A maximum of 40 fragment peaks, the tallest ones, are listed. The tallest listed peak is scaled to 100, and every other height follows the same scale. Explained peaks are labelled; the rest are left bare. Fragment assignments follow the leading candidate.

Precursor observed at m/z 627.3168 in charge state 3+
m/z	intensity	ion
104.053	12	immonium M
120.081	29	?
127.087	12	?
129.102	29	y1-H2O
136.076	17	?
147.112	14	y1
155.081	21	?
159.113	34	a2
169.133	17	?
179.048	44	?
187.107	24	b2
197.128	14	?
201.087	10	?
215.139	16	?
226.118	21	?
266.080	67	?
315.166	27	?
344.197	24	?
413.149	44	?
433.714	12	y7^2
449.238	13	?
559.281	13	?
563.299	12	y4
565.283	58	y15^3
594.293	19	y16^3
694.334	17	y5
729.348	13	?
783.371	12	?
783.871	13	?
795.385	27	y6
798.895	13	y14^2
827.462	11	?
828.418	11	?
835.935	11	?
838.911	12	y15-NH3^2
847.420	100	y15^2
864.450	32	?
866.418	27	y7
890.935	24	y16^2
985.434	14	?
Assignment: VSPATRSDTVATMMREK (prob. 99%)
PTMs: none
Elemental formula: C76H134N24O27S2
Error: -0.3 ppm
Intensity explained: 46%
Bonds covered: 8 of 16
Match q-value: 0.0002
Protein: SH3 and multiple ankyrin repeat domains protein 2 (SHANK2, Q9UPX8)
Position in protein: 932-948
Precursor neutral mass: 1878.929 Da

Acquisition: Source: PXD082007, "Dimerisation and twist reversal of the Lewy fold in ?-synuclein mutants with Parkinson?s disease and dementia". organism=Homo sapiens. The sample: material: brain; extract: sarkosyl-insoluble fraction; method: label-free LC-MS/MS, Q Exactive Plus. For digestion, trypsin was used. Fragmentation by HCD.